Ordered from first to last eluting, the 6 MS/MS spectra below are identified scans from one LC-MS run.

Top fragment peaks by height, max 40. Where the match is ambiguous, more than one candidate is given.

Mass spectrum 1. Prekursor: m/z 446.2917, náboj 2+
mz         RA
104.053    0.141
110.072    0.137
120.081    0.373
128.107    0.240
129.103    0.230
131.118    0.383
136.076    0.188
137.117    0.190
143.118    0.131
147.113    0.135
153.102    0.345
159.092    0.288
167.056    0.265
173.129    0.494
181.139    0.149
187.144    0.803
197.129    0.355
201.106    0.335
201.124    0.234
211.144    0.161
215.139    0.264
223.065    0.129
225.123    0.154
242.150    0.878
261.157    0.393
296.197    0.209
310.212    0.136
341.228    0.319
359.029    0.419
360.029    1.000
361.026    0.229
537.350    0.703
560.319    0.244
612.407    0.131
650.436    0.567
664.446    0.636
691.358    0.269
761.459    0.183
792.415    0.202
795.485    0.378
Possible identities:
1. IQLPVVSK(+8.01): 0.99
Monoisotopic mass: 890.5681 Da | Share of listed intensity explained: 26% | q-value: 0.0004 | From protein: Proliferation marker protein Ki-67 (MKI67, P46013)
Fragment matches: 137.117 is y1-H2O, 225.123 is b2-NH3, 242.150 is b2, 296.197 is internal-PVV, 310.212 is internal-LPV, 341.228 is y3, 537.350 is y5, 650.436 is b6, 761.459 is y7-NH3

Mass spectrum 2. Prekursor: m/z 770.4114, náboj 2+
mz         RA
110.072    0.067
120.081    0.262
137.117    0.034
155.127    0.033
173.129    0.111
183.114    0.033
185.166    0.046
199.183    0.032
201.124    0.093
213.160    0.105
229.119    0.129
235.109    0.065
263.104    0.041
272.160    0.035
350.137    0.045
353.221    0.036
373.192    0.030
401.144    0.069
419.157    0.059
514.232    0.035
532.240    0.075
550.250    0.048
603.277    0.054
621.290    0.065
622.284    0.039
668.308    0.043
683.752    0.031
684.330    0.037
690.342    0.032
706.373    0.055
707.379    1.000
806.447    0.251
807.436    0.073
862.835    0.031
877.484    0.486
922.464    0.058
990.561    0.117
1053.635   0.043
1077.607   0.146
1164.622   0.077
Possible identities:
1. IDFSSIAVPGTSSPR(+6.02): 0.99
Monoisotopic mass: 1538.8036 Da | Share of listed intensity explained: 70% | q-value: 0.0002 | From protein: Protein DDI1 homolog 2 (DDI2, Q5TDH0)
Fragment matches: 120.081 is F immonium, 201.124 is a2, 229.119 is b2, 235.109 is internal-FS, 263.104 is internal-DF, 272.160 is internal-SIA, 350.137 is internal-DFS, 532.240 is b5-H2O, 550.250 is b5, 707.379 is y7, 806.447 is y8, 877.484 is y9, 990.561 is y10, 1077.607 is y11, 1164.622 is y12

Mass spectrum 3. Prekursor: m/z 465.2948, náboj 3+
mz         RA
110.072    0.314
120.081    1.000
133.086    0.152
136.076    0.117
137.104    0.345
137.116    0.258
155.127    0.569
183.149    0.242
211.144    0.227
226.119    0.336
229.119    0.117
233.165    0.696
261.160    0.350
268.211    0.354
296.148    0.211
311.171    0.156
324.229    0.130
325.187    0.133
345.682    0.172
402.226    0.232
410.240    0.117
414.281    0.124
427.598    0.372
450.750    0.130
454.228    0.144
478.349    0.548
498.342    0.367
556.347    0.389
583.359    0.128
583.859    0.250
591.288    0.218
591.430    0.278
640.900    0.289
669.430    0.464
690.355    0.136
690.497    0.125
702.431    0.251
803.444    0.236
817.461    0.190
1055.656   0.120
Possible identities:
1. LPQVEHVLPLLK(+8.01): 0.99
Monoisotopic mass: 1392.8584 Da | Share of listed intensity explained: 49% | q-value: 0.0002 | From protein: Exosome RNA helicase MTR4 (MTREX, P42285)
Fragment matches: 110.072 is H immonium, 137.116 is y1-H2O, 155.127 is y1, 183.149 is a2, 211.144 is b2, 268.211 is y2, 324.229 is internal-LPL, 325.187 is internal-PQV, 402.226 is b7++, 414.281 is y7++, 427.598 is y11+++, 454.228 is internal-PQVE, 478.349 is y4, 583.359 is y10-H2O++, 583.859 is y10-NH3++, 591.288 is internal-PQVEH, 591.430 is y5, 640.900 is y11++, 690.355 is internal-PQVEHV, 690.497 is y6, 803.444 is b7, 1055.656 is y9

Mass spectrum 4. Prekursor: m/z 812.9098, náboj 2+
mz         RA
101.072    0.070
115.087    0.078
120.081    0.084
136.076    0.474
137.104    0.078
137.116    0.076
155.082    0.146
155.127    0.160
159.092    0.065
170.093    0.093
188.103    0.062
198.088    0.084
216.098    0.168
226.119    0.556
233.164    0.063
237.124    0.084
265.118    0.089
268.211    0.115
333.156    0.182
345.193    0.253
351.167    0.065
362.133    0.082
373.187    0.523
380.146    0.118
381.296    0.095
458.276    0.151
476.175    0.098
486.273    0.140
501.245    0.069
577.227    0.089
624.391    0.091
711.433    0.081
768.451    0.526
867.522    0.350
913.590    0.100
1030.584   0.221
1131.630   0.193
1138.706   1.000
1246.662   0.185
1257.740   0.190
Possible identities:
1. GGTYDTYVGSGWLIK(+8.01): 0.99
Monoisotopic mass: 1623.8024 Da | Share of listed intensity explained: 48% | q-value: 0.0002 | From protein: Peptidyl-prolyl cis-trans isomerase FKBP10 (FKBP10, Q96AY3)
Fragment matches: 136.076 is Y immonium, 137.116 is y1-H2O, 155.127 is y1, 159.092 is W immonium, 188.103 is a3, 198.088 is b3-H2O, 216.098 is b3, 237.124 is internal-TY-CO, 265.118 is internal-TY, 268.211 is y2, 362.133 is internal-TYD-H2O, 380.146 is internal-TYD, 381.296 is y3, 476.175 is b5-H2O, 577.227 is b6-H2O, 624.391 is y5, 711.433 is y6, 768.451 is y7, 867.522 is y8, 1030.584 is y9, 1131.630 is y10, 1246.662 is y11

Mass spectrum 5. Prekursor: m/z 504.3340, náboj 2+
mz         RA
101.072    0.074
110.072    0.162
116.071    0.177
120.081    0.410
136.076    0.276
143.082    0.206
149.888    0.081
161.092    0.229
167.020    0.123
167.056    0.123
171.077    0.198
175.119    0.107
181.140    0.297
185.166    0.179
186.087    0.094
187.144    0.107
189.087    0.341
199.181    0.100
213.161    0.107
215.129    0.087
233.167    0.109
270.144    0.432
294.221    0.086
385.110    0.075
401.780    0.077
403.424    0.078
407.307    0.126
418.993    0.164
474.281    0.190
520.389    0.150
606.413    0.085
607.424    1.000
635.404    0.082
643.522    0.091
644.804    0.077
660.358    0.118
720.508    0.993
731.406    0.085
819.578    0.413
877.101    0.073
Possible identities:
1. STVLSLLLR(+6.02): 0.99
Monoisotopic mass: 1006.6482 Da | Share of listed intensity explained: 58% | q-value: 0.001 | From protein: ATP-binding cassette sub-family B member 10, mitochondrial (ABCB10, Q9NRK6)
Fragment matches: 161.092 is a2, 171.077 is b2-H2O, 181.140 is y1, 185.166 is internal-VL-CO, 189.087 is b2, 213.161 is internal-VL, 270.144 is b3-H2O, 294.221 is y2, 401.780 is y7-NH3++, 407.307 is y3, 520.389 is y4, 607.424 is y5, 720.508 is y6, 819.578 is y7

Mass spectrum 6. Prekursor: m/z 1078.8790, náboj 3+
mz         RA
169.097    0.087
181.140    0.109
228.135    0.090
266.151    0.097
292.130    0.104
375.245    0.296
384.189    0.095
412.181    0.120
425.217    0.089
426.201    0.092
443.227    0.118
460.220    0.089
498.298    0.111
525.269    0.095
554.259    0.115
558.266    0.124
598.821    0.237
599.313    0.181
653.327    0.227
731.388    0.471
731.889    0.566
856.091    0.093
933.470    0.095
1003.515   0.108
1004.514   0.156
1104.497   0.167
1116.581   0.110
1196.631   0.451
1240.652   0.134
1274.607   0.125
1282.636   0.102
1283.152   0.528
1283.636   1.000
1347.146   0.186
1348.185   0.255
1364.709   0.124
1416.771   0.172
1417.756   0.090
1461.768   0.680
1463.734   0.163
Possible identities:
1. VGGTNLGAPGAFGQSPFSQPPAPPHQNTFPPR(+6.02): 0.90
Monoisotopic mass: 3233.6102 Da | Share of listed intensity explained: 60% | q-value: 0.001 | From protein: Far upstream element-binding protein 3 (FUBP3, Q96I24)
Fragment matches: 169.097 is internal-AP, 181.140 is y1, 228.135 is internal-NL, 266.151 is internal-PPA, 375.245 is y3, 412.181 is b5-NH3, 443.227 is internal-TFPP, 460.220 is internal-QSPF, 525.269 is b6-NH3, 558.266 is internal-PGAFGQ, 598.821 is y10++, 599.313 is b7, 653.327 is b8-NH3, 731.388 is y13++, 731.889 is y13++ isotope, 1004.514 is y18++, 1196.631 is y10, 1274.607 is y24-NH3++, 1283.152 is y24++, 1364.709 is y12, 1461.768 is y13

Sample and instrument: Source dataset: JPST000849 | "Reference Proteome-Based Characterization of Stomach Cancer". Biological source: Homo sapiens. Gastric cancer cell lysates mixed with a heavy SILAC-labelled reference proteome, digested, peptides fractionated, and fractions analysed by LC-MS/MS on a Q Exactive. Experimental condition: strain: SNU-1; material: cells; health: stomach cancer; fraction: fraction 7. The digest was prepared with trypsin. The spectra come from Q Exactive, and fragmentation was by HCD.